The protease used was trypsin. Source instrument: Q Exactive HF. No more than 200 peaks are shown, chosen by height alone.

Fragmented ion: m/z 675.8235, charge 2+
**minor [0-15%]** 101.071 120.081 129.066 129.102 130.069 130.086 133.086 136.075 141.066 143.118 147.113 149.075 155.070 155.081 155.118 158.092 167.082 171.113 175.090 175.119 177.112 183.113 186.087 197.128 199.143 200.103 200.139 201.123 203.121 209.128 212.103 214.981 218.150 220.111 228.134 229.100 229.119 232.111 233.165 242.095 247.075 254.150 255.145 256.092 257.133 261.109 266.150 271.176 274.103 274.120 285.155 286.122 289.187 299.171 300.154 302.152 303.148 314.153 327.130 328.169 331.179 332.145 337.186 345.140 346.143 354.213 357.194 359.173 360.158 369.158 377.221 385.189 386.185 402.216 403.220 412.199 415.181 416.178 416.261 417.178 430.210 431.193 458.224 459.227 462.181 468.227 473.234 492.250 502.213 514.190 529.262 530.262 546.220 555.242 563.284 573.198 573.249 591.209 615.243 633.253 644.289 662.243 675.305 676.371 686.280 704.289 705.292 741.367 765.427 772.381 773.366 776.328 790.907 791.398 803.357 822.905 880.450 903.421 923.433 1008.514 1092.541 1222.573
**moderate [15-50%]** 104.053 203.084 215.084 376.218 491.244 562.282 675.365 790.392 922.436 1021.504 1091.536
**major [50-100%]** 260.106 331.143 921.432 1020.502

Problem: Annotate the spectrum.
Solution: y1 at 147.113, y2 at 218.150, y3 at 289.187, y4 at 376.218, y5 at 491.244, y6 at 562.282, y8 at 790.392, y9 at 921.432, y10 at 1020.502, y11 at 1091.536, y12 at 1222.573, b2 at 129.066, b3 at 260.106, b4 at 331.143, b5 at 430.210, y1-H2O at 129.102, y1-NH3 at 130.086, y2-H2O at 200.139, y2-NH3 at 201.123, y3-H2O at 271.176, y5-H2O at 473.234, y8-H2O at 772.381, y8-NH3 at 773.366, y9-H2O at 903.421, b3-H2O at 242.095, b5-H2O at 412.199, a2 at 101.071, a3 at 232.111, a4 at 303.148, a5 at 402.216, internal-AV-CO at 143.118, internal-AV at 171.113, internal-AM-CO at 175.090, internal-AM at 203.084, internal-DI at 229.119, internal-MD at 247.075, internal-ADS-H2O at 256.092, internal-ADS at 274.103, internal-AMA at 274.120, internal-DIA at 300.154, internal-MAV at 302.152, internal-ADSA at 345.140, internal-VMD at 346.143, internal-MDI at 360.158, internal-DIAD at 415.181, internal-AVMD at 417.178, internal-MDIA at 431.193, internal-VMDI at 459.227, M immonium at 104.053, b3 isotope at 261.109, b4 isotope at 332.145, y4 isotope at 377.221, a5 isotope at 403.220, y5 isotope at 492.250, y6 isotope at 563.284, y8 isotope at 791.398, y9 isotope at 922.436, y9 2nd isotope at 923.433, y10 isotope at 1021.504, y11 isotope at 1092.541

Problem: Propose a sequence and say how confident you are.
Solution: GAMAVMDIADSAAK (0.99)

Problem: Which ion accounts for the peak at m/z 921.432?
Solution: The peak at m/z 921.432 is assigned to y9, which represents the last 9 residues (MDIADSAAK), charge 1+.